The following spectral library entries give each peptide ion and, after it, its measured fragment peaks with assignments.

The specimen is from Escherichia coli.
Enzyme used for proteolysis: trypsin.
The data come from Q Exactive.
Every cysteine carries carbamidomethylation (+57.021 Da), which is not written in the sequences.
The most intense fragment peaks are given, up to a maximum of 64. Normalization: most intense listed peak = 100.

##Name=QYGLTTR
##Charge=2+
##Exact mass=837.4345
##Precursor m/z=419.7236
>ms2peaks
  mz 60.045 intens 6
  mz 70.029 intens 3
  mz 70.066 intens 40
  mz 71.086 intens 13
  mz 72.081 intens 32
  mz 74.061 intens 26 <immonium T>
  mz 83.061 intens 9
  mz 84.045 intens 35 <immonium Q-17>
  mz 84.081 intens 28
  mz 85.102 intens 7
  mz 86.097 intens 100 <immonium L/I>
  mz 87.056 intens 21
  mz 88.040 intens 17
  mz 97.364 intens 3
  mz 101.071 intens 15 <a1>
  mz 102.055 intens 12
  mz 104.053 intens 26
  mz 110.072 intens 26
  mz 112.087 intens 6 <immonium R-17>
  mz 120.081 intens 35
  mz 129.066 intens 9
  mz 129.102 intens 42
  mz 130.086 intens 12
  mz 136.076 intens 39 <immonium Y>
  mz 141.066 intens 2
  mz 143.081 intens 11
  mz 143.118 intens 15
  mz 147.113 intens 18
  mz 149.023 intens 9
  mz 149.074 intens 2
  mz 158.092 intens 12 <y1-17>
  mz 169.134 intens 3
  mz 171.076 intens 12
  mz 171.112 intens 3
  mz 175.119 intens 32 <y1>
  mz 176.107 intens 7
  mz 186.087 intens 3
  mz 188.102 intens 12
  mz 197.128 intens 18
  mz 199.071 intens 2
  mz 215.139 intens 8
  mz 216.098 intens 6
  mz 221.129 intens 4
  mz 225.123 intens 5
  mz 226.117 intens 5
  mz 234.144 intens 20
  mz 246.123 intens 22
  mz 247.107 intens 28
  mz 259.140 intens 2 <y2-17>
  mz 261.156 intens 7
  mz 264.133 intens 10 <a2>
  mz 274.118 intens 8 <b2-18>
  mz 275.102 intens 6 <b2-17>
  mz 276.166 intens 6 <y2>
  mz 288.203 intens 2
  mz 347.226 intens 2
  mz 372.158 intens 3
  mz 375.237 intens 3
  mz 377.214 intens 27 <y3>
  mz 448.276 intens 3
  mz 490.299 intens 3 <y4>
  mz 536.286 intens 4
  mz 547.319 intens 31 <y5>
  mz 579.272 intens 3
Certainty: 99%

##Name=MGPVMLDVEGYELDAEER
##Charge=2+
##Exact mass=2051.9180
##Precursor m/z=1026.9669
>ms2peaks
  mz 169.133 intens 100 <int PV-28>
  mz 197.128 intens 54 <int PV>
  mz 254.149 intens 23 <int GPV>
  mz 286.121 intens 65 <b3>
  mz 357.195 intens 68 <a4>
  mz 385.191 intens 48 <b4>
  mz 440.233 intens 41
  mz 504.243 intens 61 <y4>
  mz 597.325 intens 56
  mz 861.393 intens 15 <y7>
  mz 1024.452 intens 14 <y8>
  mz 1081.481 intens 82 <y9>
  mz 1082.498 intens 15
  mz 1210.525 intens 95 <y10>
  mz 1309.588 intens 45 <y11>
  mz 1424.614 intens 88 <y12>
  mz 1537.705 intens 81 <y13>
  mz 1668.735 intens 67 <y14>
Certainty: 99%

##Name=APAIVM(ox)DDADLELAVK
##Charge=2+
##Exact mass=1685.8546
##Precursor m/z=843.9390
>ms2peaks
  mz 120.081 intens 11
  mz 129.102 intens 10 <y1-18>
  mz 130.086 intens 10 <y1-17>
  mz 141.102 intens 38 <a2>
  mz 147.113 intens 28 <y1>
  mz 156.614 intens 6
  mz 166.052 intens 8
  mz 166.087 intens 6
  mz 169.097 intens 100 <b2>
  mz 183.113 intens 6
  mz 183.149 intens 29
  mz 185.129 intens 5 <int AI>
  mz 199.108 intens 11
  mz 200.139 intens 18
  mz 211.144 intens 18
  mz 240.134 intens 96 <b3>
  mz 243.133 intens 9 <int LE>
  mz 244.094 intens 5
  mz 246.181 intens 22 <y2>
  mz 247.111 intens 63 <int VM(ox)>
  mz 263.105 intens 94
  mz 282.181 intens 24 <int PAI>
  mz 317.217 intens 9 <y3>
  mz 325.223 intens 56 <a4>
  mz 340.184 intens 5
  mz 353.218 intens 37 <b4>
  mz 360.193 intens 5 <int IVM(ox)>
  mz 381.251 intens 9 <int PAIV>
  mz 424.291 intens 7
  mz 430.302 intens 8 <y4>
  mz 786.409 intens 9
  mz 986.431 intens 7
  mz 1088.552 intens 23 <y10>
  mz 1171.585 intens 18 <y11-64>
  mz 1214.547 intens 7
  mz 1235.593 intens 19
  mz 1270.643 intens 9 <y12-64>
  mz 1334.656 intens 19 <y12>
  mz 1424.735 intens 9
  mz 1440.719 intens 7
Certainty: 90%

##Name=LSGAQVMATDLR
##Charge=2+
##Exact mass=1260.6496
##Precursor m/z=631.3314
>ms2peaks
  mz 95.425 intens 4
  mz 98.985 intens 13
  mz 101.071 intens 45 <immonium Q>
  mz 102.055 intens 15
  mz 104.053 intens 13 <immonium M>
  mz 110.072 intens 21
  mz 113.071 intens 6
  mz 116.071 intens 5
  mz 129.066 intens 27 <int GA>
  mz 129.102 intens 25
  mz 130.086 intens 7
  mz 133.044 intens 10
  mz 136.076 intens 37
  mz 141.066 intens 7
  mz 145.060 intens 7 <int SG>
  mz 147.113 intens 18
  mz 171.076 intens 6
  mz 173.128 intens 38 <a2>
  mz 175.119 intens 36 <y1>
  mz 183.077 intens 8
  mz 183.113 intens 17 <b2-18>
  mz 199.180 intens 7
  mz 200.103 intens 16 <int AQ>
  mz 200.140 intens 5 <int QV-28>
  mz 201.123 intens 30 <b2>
  mz 204.080 intens 33
  mz 211.144 intens 5
  mz 215.140 intens 6
  mz 216.098 intens 22 <int SGA>
  mz 217.138 intens 29
  mz 226.119 intens 7
  mz 228.135 intens 6 <int QV>
  mz 232.075 intens 14
  mz 233.123 intens 4
  mz 240.134 intens 33 <b3-18>
  mz 245.132 intens 6
  mz 257.124 intens 21 <int GAQ>
  mz 258.145 intens 26 <b3>
  mz 288.203 intens 100 <y2>
  mz 301.187 intens 21 <a4>
  mz 303.114 intens 12
  mz 329.183 intens 15 <b4>
  mz 344.155 intens 18 <int SGAQ>
  mz 375.235 intens 6
  mz 403.230 intens 5 <y3>
  mz 414.272 intens 6
  mz 443.224 intens 7
  mz 504.280 intens 11 <y4>
  mz 511.278 intens 4
  mz 557.382 intens 23
  mz 575.318 intens 43 <y5>
  mz 576.310 intens 5
  mz 585.360 intens 15
  mz 686.398 intens 5
  mz 706.355 intens 95 <y6>
  mz 799.485 intens 5
  mz 805.423 intens 60 <y7>
  mz 810.919 intens 5
  mz 916.449 intens 7 <y8-17>
  mz 933.479 intens 39 <y8>
  mz 1018.502 intens 15
  mz 1030.529 intens 7
  mz 1061.536 intens 29 <y10>
  mz 1148.562 intens 19 <y11>
Certainty: 99%

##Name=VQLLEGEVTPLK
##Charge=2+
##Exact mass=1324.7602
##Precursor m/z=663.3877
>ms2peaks
  mz 97.363 intens 11
  mz 98.985 intens 5
  mz 104.053 intens 5
  mz 117.103 intens 37
  mz 120.081 intens 8
  mz 127.016 intens 4
  mz 129.103 intens 6 <y1-18>
  mz 130.086 intens 5 <y1-17>
  mz 136.076 intens 5
  mz 147.113 intens 15 <y1>
  mz 159.112 intens 6
  mz 179.673 intens 4
  mz 183.079 intens 8
  mz 187.108 intens 7
  mz 199.180 intens 8 <int LL-28>
  mz 200.140 intens 5 <a2>
  mz 211.108 intens 22 <b2-17>
  mz 227.175 intens 5 <int LL>
  mz 228.134 intens 100 <b2>
  mz 341.218 intens 24 <b3>
  mz 357.249 intens 32 <y3>
  mz 458.296 intens 14 <y4>
  mz 743.422 intens 16 <y7>
  mz 872.463 intens 6 <y8>
  mz 985.549 intens 16 <y9>
  mz 1098.640 intens 27 <y10>
Certainty: 99%

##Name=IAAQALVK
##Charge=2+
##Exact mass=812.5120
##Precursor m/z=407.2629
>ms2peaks
  mz 69.071 intens 5
  mz 86.097 intens 100 <immonium L/I>
  mz 97.364 intens 1
  mz 101.071 intens 1 <immonium Q>
  mz 129.102 intens 1 <y1-18>
  mz 147.113 intens 3 <y1>
  mz 157.133 intens 16 <a2>
  mz 185.128 intens 8 <b2>
  mz 199.180 intens 4
  mz 200.102 intens 2 <int AQ>
  mz 246.181 intens 3 <y2>
  mz 271.139 intens 5 <int AAQ>
  mz 342.177 intens 2 <int AAQA>
  mz 384.224 intens 2 <b4>
  mz 483.293 intens 1
  mz 587.313 intens 1
  mz 629.398 intens 5 <y6>
  mz 700.439 intens 5 <y7>
Certainty: 99%